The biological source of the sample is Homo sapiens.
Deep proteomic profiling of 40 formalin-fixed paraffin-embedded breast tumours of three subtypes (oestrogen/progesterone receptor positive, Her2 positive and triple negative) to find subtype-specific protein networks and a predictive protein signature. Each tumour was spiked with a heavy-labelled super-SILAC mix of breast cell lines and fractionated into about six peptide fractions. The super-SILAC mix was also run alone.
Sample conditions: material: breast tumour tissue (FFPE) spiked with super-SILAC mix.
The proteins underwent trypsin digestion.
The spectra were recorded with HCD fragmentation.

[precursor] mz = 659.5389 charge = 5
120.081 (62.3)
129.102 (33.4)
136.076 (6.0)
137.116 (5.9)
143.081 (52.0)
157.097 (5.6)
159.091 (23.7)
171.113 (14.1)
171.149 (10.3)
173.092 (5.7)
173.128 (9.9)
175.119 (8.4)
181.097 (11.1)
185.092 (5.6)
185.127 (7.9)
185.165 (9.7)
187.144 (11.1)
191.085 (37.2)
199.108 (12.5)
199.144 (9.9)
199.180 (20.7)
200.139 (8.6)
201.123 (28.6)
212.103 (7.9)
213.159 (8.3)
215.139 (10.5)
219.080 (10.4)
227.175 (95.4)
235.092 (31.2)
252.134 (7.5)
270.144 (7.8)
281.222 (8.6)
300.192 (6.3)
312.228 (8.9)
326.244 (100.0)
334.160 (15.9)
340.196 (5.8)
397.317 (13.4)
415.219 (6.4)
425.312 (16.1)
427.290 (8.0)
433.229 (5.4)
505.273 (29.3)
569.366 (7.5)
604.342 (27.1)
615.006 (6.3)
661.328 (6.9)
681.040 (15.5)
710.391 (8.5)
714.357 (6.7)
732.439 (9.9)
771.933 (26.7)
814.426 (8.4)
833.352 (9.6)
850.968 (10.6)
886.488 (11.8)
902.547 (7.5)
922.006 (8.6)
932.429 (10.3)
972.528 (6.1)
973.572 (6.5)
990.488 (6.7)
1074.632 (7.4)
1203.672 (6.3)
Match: SMWEKGNVFSSPTAAGTPNKETAGLKVGVSSR
Est. probability: 99%
PTMs: none; Mass error: +2.2 ppm; Intensity explained: 35%; Source protein: Caldesmon (CALD1, Q05682); Residues: 714-745; Taxon: Homo sapiens
Labelled peaks:
175.119 y1
505.273 y5
604.342 y6
732.439 y7
902.547 y9
973.572 y10
1074.632 y11
1203.672 y12
771.933 y15^2+
850.968 y17^2+
886.488 y18^2+
922.006 y19^2+
615.006 y19^3+
972.528 y20^2+
681.040 y21^3+
219.080 b2
932.429 b8
191.085 a2
252.134 int(PTA-H2O)
270.144 int(PTA)
340.196 int(PNK)
120.081 Imm-F
159.091 Imm-W